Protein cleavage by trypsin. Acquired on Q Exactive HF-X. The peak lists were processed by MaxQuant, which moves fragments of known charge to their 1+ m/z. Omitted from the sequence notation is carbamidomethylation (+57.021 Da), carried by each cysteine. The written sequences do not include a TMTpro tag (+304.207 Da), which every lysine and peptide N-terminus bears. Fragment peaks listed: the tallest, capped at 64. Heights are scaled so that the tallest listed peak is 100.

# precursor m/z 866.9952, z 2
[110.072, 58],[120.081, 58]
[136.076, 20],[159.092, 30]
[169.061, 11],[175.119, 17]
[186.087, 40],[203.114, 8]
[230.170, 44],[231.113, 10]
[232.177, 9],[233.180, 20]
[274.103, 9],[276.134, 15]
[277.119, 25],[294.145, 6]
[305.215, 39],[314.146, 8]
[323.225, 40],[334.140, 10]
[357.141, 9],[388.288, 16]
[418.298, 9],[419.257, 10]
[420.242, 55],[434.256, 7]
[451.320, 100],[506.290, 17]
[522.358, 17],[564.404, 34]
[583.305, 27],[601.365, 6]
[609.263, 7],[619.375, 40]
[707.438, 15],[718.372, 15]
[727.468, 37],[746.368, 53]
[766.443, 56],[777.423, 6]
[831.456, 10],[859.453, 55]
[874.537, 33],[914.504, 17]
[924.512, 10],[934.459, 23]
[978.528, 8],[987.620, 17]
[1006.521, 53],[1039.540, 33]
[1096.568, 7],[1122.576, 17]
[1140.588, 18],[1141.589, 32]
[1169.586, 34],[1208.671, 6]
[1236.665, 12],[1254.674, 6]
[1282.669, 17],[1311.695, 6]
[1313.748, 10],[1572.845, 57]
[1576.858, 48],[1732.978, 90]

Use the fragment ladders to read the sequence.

Precursor: m/z 866.9952; charge: 2+; neutral mass: 1731.976 Da.

y ions, from the C-terminus, starting at water plus a proton (19.018):
y1 451.320: +432.302 = K(+304.21)
y2 564.404: +113.084 = L/I
y3 727.468: +163.064 = Y
y4 874.537: +147.069 = F
y5 987.620: +113.083 = L/I
y7 1313.748: +326.128 = tentatively Y + Y
From the last y ion up to MH+: 419.24 = D with the terminal +304.21

In the b series, reading runs from the N-terminus and begins at a proton (1.007):
b1 420.242: +419.235 = D with the terminal +304.21
b2 583.305: +163.063 = Y
b3 746.368: +163.063 = Y
b4 859.453: +113.085 = L/I
b5 1006.521: +147.068 = F
b6 1169.586: +163.065 = Y
b7 1282.669: +113.083 = L/I
From the final b ion to the whole peptide (MH+ minus water): 432.30 = K(+304.21)

Matched peptide: DYYLFYLK. Calculated mass: 1731.973 Da. The steps do not tell L from I, so the letters chosen there are not shown by the ladders.

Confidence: secure, 99%
Annotated peaks:
ion	m/z
y1	451.320
y2	564.404
y3	727.468
y4	874.537
y5	987.620
y7	1313.748
b1	420.242
b2	583.305
b3	746.368
b4	859.453
b5	1006.521
b6	1169.586
b7	1282.669
a3	718.372
a4	831.456
a5	978.528
a6	1141.589
a7	1254.674
precursor	1732.978
F immonium	120.081
Y immonium	136.076
whole tag	305.215